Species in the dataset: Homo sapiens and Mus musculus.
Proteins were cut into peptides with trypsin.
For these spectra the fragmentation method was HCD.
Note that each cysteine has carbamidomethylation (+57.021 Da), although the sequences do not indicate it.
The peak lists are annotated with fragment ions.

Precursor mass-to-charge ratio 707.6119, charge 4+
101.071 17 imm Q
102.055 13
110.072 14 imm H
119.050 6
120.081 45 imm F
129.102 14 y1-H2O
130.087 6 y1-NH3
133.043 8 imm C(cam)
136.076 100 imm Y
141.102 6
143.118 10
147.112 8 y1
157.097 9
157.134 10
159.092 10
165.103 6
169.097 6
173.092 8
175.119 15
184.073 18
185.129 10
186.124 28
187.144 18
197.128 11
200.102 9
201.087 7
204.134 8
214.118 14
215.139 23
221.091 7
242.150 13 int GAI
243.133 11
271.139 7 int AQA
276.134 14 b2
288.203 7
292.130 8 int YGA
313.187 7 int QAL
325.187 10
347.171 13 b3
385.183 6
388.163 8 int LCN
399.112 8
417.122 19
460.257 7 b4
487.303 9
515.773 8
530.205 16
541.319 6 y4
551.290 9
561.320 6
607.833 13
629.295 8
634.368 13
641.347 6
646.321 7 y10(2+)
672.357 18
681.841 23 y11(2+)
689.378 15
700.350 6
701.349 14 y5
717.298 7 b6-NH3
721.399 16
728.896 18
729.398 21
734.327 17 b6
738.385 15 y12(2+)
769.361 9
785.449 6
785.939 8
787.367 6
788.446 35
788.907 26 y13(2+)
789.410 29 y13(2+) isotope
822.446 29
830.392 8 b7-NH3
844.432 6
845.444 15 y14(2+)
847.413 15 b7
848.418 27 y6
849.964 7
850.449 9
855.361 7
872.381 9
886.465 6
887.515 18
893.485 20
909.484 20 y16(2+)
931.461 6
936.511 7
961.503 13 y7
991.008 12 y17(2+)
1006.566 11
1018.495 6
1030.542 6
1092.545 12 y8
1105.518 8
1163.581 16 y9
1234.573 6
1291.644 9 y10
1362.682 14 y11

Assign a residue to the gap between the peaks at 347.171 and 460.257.
The step is 113.086; leucine or isoleucine (L/I) has residue mass 113.084 and matches it.

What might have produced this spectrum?
FQALCNLYGAITIAQAMIFCHTRK
Estimated confidence: 0.99

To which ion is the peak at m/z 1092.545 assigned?
Peak at m/z 1092.545, assigned y8: the last 8 residues (MIFCHTRK), charge 1+.

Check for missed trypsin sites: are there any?
1, C-terminal to R23.

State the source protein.
ATP-dependent RNA helicase DDX19A (DDX19A, Q9NUU7, Homo sapiens), residues 320 to 343 (other genes whose proteins hold it: 3).